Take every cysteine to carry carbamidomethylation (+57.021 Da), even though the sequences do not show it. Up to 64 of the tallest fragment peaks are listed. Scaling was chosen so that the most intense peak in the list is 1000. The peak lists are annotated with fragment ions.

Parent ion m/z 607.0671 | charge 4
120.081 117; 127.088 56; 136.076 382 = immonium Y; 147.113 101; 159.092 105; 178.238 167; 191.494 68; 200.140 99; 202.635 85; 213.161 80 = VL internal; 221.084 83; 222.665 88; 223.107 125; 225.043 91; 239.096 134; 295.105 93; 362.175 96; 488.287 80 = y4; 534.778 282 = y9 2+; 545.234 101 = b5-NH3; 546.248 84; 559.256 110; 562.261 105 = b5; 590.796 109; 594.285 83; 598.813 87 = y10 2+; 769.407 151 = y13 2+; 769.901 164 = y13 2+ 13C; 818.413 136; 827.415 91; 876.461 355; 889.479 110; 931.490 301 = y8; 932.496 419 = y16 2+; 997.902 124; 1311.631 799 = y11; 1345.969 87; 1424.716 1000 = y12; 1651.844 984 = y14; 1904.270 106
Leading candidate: YGNQVLVNLIDQHGKEEALER
Match probability: 0.90
Modified residues: none
Elemental formula: C105H169N31O35
Theoretical neutral mass: 2424.2397 Da
Mass error: -0.2 ppm
Matched intensity: 63%
Bonds covered: 9 of 20
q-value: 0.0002
Residues whose order the peaks leave open: Y1-V5, L6-V7, G14-E17, A18-R21

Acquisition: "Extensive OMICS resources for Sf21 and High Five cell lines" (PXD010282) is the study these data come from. Organisms in this study: Spodoptera frugiperda and Trichoplusia ni. Recorded for this sample: strain: High Five; material: cells; extract: tryptic peptides, high pH reversed-phase prefractionated; method: MaxQuant Andromeda peak list, HCD FTMS. The protein sample was treated with trypsin for digestion. Peaks come from MaxQuant's processed lists, in which most multiply charged fragments are given as 1+.